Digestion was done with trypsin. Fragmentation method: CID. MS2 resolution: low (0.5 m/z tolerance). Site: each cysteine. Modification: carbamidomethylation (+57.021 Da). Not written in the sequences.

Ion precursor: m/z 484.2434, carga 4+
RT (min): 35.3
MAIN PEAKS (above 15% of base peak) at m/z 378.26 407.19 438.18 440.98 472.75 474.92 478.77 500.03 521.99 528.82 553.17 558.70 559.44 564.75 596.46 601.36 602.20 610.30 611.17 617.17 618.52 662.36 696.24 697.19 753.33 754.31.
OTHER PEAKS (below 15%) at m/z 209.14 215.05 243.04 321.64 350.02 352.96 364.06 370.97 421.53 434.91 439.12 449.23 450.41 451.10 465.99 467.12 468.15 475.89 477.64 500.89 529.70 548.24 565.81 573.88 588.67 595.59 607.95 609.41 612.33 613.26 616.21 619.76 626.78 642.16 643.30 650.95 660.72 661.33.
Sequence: IEQGWTYGPVRDDNKR, confident, 99%
Modifications: none
Mass error: +0.1 ppm
Matched intensity: 18%
Backbone bonds with an ion: 3 of 15
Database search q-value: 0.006
Measured neutral mass: 1932.944 Da
Order not shown by the fragments: I1-E2, Q3-T6, G8-R16
Fragment matches: {"y9^2": 528.82, "y10^2": 610.30, "y14^3": 564.75, "b2": 243.04}